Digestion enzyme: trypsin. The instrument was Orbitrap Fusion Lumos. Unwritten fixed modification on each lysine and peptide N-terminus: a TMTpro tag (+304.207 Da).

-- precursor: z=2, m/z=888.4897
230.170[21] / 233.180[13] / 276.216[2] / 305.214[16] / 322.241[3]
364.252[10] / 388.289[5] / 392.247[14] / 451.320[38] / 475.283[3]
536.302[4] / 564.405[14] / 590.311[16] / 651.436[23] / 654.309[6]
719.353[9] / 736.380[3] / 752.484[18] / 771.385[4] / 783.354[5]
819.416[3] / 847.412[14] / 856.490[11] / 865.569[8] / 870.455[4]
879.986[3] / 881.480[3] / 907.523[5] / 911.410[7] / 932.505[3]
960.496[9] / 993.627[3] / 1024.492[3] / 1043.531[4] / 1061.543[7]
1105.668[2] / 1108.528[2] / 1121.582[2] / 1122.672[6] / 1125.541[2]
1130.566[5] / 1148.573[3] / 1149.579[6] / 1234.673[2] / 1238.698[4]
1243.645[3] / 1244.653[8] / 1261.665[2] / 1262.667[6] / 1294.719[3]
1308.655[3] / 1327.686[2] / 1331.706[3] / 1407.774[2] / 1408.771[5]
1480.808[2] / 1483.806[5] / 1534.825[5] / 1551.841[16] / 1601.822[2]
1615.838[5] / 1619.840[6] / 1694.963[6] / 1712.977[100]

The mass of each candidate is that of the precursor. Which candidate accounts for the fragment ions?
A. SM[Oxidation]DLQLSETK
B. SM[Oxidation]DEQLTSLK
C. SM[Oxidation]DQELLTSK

The answer is B. Matched b and y ions: 4 for A, 13 for B and 8 for C.

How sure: very strong, 99%
Peak labels: 305.214 tag ion, 364.252 a1+, 392.247 b1+, 451.320 y1+, 475.283 b2-CH4SO+, 564.405 y2+, 590.311 b3-CH4SO+, 651.436 y3+, 654.309 b3+, 719.353 b4-CH4SO+, 752.484 y4+, 783.354 b4+, 847.412 b5-CH4SO+, 856.490 precursor-CH4SO++, 865.569 y5+, 911.410 b5+, 960.496 b6-CH4SO+, 993.627 y6+, 1024.492 b6+, 1061.543 b7-CH4SO+, 1122.672 y7+, 1125.541 b7+, 1148.573 b8-CH4SO+, 1261.665 b9-CH4SO+